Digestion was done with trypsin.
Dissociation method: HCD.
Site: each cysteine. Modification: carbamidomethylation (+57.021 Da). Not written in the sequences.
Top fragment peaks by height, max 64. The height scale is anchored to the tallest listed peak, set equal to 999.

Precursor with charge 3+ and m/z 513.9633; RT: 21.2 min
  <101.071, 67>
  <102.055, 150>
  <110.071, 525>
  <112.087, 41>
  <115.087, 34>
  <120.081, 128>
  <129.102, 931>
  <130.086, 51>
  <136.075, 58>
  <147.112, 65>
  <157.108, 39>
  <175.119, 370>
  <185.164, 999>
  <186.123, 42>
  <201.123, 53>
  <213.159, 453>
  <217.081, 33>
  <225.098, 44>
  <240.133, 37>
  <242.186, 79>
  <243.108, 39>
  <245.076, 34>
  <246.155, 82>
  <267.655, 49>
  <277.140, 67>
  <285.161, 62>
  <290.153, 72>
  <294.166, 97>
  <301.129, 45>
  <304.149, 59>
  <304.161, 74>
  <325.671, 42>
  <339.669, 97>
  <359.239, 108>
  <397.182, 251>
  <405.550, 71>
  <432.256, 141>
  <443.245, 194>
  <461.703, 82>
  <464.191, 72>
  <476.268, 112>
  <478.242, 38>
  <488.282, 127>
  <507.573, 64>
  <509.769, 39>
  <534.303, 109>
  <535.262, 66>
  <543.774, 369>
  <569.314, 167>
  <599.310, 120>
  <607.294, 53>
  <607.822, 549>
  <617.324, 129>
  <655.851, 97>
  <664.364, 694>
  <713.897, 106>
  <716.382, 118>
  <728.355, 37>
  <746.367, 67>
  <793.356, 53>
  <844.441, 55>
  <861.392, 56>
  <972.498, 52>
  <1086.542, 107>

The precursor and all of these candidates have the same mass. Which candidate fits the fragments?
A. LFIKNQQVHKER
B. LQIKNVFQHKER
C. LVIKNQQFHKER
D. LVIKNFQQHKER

Select C (LVIKNQQFHKER). Ion matches (b and y): 6 for A, 7 for B, 14 for C and 12 for D.

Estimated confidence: high
Identified fragments:
- immonium Q, 101.07
- immonium E, 102.06
- immonium H, 110.07
- immonium R-NH3, 112.09
- immonium F, 120.08
- y(1)-H2O, 157.11
- y(1), 175.12
- a(2), 185.16
- b(2), 213.16
- internal IK, 242.19
- internal NQ, 243.11
- y(4)++, 285.16
- y(2), 304.16
- y(9)+++, 405.55
- y(3), 432.26
- y(10)+++, 443.25
- y(11)+++, 476.27
- y(7)-NH3++, 478.24
- y(8)-NH3++, 535.26
- y(8)++, 543.77
- y(4), 569.31
- y(9)-NH3++, 599.31
- y(9)++, 607.82
- y(10)-NH3++, 655.85
- y(10)++, 664.36
- y(11)++, 713.90
- y(5), 716.38
- y(6), 844.44
- y(7), 972.50
- y(8), 1086.54
Probable second peptide in the scan: HRPSEADEEELAR, 3+, precursor 513.58. Ions: y(2) 246.16, b(2) 294.17, y(3) 359.24, y(4) 488.28, b(5) 607.29, y(5) 617.32, y(6) 746.37, b(7) 793.36, y(7) 861.39